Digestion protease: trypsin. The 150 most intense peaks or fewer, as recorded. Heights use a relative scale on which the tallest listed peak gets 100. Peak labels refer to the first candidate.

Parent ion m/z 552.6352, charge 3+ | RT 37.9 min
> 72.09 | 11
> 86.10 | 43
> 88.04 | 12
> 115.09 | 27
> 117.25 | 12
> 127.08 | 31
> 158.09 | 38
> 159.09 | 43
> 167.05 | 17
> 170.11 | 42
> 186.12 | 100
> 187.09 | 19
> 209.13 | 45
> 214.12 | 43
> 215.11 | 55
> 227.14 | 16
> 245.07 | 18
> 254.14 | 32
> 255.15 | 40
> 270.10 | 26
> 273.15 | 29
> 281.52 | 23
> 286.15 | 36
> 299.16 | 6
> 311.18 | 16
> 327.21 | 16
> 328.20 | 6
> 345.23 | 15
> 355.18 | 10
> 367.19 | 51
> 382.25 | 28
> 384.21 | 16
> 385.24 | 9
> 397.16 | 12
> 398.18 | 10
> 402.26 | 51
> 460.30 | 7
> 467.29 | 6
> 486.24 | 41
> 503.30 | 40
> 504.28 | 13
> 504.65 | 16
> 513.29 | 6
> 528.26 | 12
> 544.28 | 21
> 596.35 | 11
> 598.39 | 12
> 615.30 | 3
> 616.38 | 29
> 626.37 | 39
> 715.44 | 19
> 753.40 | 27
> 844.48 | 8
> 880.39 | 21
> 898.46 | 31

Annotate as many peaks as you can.
345.23 [y3] | 402.26 [y4] | 503.30 [y5] | 616.38 [y6] | 715.44 [y7] | 844.48 [y8] | 214.12 [b2] | 327.21 [b3] | 513.29 [b4] | 626.37 [b5] | 158.09 [y1-17] | 215.11 [y2-17] | 328.20 [y3-17] | 385.24 [y4-17] | 598.39 [y6-18] | 186.12 [a2] | 245.07 [internal DE] | 486.24 [internal WIAD] | 86.10 [Imm-L/I] | 88.04 [Imm-D] | 159.09 [Imm-W]

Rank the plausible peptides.
1) NVLWIADEVLTGLGR, probability 0.90

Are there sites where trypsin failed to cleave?
None were missed.